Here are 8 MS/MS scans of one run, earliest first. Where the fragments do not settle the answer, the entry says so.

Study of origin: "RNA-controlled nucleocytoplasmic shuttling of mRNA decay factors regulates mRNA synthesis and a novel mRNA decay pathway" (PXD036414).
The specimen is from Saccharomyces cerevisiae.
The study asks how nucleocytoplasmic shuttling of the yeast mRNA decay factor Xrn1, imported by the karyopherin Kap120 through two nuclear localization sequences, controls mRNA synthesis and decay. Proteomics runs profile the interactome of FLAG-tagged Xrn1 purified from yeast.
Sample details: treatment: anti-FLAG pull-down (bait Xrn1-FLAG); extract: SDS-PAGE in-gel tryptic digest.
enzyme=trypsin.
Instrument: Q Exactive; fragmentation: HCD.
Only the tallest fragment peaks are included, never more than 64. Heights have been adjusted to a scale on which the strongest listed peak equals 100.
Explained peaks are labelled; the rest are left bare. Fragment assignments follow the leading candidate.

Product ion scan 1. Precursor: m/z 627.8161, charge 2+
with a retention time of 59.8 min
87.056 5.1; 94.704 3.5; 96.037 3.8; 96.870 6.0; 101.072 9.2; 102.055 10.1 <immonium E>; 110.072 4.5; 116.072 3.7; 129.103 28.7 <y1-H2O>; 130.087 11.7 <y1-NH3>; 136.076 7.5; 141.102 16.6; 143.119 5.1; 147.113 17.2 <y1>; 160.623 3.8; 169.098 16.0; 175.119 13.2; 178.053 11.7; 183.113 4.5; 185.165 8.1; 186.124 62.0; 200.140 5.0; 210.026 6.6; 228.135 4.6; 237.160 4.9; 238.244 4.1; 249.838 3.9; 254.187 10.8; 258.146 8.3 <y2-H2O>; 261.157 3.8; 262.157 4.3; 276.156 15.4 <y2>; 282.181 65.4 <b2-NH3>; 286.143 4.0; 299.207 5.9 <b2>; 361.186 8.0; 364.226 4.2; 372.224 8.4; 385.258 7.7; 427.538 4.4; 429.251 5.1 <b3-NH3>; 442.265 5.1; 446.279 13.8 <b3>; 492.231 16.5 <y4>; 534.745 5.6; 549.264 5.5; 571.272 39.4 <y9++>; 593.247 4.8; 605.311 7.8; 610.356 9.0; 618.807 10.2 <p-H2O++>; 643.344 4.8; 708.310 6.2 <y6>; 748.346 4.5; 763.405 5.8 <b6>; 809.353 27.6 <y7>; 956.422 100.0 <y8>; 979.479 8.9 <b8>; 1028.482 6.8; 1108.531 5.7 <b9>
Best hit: LK(cam)FTTDSEEK
Conf.: moderate, 70%

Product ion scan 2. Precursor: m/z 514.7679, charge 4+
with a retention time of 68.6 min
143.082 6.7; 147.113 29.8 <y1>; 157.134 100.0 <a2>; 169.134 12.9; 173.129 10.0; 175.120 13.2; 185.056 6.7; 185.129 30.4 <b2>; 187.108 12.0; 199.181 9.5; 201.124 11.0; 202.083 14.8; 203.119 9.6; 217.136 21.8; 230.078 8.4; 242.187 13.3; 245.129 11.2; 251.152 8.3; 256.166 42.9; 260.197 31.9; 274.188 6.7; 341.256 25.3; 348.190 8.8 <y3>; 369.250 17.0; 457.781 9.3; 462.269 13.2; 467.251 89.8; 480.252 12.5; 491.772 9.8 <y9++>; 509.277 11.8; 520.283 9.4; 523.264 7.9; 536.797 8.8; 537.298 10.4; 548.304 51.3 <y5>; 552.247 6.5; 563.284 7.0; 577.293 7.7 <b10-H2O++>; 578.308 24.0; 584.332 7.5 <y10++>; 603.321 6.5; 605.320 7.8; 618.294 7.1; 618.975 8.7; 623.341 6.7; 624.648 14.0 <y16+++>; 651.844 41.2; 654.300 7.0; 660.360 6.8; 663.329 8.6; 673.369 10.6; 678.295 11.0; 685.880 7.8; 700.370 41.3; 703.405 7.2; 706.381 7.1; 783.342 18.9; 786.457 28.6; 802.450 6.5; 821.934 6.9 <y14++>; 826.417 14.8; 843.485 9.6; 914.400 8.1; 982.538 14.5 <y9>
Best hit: ALDNSQM(ox)IK(cam)PSLHSLSNK
Conf.: very low, 30%

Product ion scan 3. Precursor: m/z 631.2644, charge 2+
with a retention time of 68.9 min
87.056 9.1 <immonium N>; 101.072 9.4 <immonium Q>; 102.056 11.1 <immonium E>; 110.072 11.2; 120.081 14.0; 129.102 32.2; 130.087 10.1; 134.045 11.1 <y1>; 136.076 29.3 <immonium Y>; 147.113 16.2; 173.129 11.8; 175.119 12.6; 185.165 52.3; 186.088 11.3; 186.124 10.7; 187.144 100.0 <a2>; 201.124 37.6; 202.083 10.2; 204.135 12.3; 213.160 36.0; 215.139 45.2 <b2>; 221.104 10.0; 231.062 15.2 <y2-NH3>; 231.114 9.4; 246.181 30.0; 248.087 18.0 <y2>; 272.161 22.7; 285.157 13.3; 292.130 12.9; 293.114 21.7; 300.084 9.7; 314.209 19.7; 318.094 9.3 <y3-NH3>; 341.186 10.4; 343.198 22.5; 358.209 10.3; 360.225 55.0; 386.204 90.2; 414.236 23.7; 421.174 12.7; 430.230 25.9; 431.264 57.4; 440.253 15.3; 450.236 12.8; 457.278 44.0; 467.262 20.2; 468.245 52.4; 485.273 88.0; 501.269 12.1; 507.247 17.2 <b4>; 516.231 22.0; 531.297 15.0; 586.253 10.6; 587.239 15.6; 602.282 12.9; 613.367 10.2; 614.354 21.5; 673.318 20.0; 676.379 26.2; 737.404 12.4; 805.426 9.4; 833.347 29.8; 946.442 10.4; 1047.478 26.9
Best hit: TIYEYQESND
Conf.: moderate, 65%

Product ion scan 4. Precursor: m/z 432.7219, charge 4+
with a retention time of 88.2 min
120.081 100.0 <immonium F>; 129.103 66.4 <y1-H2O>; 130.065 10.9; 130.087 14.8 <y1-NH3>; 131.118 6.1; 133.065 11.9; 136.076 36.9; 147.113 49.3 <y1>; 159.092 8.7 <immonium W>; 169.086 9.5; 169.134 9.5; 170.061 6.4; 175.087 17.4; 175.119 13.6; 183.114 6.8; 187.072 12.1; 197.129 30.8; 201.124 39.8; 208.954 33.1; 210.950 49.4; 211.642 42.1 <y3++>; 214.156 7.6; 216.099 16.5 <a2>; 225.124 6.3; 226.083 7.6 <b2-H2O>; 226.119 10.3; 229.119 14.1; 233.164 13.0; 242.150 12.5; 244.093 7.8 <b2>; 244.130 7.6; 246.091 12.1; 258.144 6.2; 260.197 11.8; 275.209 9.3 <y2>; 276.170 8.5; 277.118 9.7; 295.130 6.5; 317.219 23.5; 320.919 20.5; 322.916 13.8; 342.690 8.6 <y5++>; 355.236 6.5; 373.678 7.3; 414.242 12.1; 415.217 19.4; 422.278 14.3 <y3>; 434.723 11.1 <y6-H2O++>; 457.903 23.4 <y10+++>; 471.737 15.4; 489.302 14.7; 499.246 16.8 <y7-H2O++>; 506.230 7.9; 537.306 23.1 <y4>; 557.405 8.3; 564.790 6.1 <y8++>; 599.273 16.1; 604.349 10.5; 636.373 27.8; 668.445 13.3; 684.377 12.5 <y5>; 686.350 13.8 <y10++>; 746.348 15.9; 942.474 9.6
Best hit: NEIDKIEW(ox)FDFKK
Conf.: moderate, 70%

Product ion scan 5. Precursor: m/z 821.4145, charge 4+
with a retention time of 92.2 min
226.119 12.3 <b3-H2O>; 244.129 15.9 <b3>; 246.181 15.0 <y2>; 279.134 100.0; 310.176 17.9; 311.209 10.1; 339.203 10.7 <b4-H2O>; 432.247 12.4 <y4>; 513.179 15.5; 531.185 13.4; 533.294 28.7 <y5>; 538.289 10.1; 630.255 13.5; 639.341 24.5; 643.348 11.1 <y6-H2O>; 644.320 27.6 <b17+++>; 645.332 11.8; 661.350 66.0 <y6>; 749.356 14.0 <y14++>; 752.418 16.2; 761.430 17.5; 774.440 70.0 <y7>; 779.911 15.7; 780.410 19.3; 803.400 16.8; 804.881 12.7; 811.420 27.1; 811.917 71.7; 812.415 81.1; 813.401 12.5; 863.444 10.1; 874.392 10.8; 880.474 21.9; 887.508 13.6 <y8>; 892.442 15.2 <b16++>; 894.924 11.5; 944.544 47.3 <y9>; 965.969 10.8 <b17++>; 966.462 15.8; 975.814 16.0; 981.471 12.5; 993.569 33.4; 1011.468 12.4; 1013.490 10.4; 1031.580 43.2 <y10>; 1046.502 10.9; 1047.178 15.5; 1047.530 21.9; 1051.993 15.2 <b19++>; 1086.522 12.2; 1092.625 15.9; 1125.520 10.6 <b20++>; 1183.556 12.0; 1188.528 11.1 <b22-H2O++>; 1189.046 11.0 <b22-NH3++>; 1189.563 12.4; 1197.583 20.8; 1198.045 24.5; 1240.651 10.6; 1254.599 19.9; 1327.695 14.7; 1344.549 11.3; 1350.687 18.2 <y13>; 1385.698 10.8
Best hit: AATLYC(cam)LSHGHKPYAIM(ox)N(deam)GFSGLIQTGEVK with an M+2 precursor
Conf.: high, 90%

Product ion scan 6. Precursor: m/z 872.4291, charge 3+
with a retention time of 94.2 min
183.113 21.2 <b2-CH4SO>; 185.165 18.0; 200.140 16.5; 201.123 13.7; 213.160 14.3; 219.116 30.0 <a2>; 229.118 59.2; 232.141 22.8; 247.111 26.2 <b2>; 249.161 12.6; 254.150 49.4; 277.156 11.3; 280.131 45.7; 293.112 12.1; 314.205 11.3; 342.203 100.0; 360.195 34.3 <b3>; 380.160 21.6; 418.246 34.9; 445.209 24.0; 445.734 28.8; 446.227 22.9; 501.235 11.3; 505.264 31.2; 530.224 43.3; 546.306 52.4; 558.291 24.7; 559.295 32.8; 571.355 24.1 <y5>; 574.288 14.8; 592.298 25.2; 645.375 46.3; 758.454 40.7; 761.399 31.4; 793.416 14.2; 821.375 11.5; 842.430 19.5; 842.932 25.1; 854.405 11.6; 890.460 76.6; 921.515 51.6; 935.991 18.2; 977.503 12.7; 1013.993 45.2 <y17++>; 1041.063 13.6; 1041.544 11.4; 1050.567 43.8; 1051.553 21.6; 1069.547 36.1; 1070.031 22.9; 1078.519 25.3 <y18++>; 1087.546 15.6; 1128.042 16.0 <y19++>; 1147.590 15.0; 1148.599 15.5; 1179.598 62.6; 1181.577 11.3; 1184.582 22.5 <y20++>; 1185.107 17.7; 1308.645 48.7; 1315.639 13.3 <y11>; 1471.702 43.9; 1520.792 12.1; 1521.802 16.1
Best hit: M(ox)VLVEPEDWAIEDENEKPLVSR with an M+1 precursor
Conf.: high, 85%

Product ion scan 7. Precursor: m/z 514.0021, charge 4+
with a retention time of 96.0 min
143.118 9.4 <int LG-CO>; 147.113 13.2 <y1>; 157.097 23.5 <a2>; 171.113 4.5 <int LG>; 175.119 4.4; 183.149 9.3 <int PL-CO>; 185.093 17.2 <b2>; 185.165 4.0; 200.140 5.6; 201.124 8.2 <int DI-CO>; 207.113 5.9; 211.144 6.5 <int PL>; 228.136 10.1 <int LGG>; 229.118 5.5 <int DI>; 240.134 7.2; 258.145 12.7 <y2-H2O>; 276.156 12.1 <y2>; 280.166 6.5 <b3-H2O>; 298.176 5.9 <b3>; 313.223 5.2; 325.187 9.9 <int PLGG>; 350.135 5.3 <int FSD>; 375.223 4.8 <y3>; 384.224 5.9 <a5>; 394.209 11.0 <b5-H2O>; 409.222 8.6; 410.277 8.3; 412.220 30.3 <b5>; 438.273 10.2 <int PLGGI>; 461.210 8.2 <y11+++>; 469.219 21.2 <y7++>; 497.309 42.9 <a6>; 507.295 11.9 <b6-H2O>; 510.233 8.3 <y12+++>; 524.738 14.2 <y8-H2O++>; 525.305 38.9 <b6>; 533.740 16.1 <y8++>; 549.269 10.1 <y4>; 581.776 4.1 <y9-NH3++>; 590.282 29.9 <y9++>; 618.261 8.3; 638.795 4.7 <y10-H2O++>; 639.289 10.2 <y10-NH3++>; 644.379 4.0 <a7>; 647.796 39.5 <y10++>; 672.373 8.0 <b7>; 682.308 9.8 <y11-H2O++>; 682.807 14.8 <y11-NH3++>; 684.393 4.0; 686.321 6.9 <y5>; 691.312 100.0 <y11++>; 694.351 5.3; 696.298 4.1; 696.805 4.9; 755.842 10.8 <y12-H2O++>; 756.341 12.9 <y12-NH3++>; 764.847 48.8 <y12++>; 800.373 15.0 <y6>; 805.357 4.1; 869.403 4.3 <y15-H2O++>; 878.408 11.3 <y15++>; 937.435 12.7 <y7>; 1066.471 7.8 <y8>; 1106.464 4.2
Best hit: SPLGGIFSDIEHNHC(pam)VEK
Conf.: high, 90%

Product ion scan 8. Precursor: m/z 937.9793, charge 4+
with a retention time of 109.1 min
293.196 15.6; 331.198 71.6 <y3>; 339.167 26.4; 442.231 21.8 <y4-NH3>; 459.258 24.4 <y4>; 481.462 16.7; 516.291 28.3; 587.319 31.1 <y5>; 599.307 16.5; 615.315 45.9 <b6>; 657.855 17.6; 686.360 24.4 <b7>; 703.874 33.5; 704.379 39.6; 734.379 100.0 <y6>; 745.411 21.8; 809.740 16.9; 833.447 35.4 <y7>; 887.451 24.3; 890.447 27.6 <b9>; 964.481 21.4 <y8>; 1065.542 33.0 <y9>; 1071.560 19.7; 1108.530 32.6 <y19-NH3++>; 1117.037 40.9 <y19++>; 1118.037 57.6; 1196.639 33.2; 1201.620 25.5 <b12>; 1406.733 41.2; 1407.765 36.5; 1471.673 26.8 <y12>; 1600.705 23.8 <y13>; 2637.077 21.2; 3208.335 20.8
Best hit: LGAEMLAGFPTLLSLPFTSSLEYNETMVFQQPSK with an M+2 precursor
Conf.: high, 90%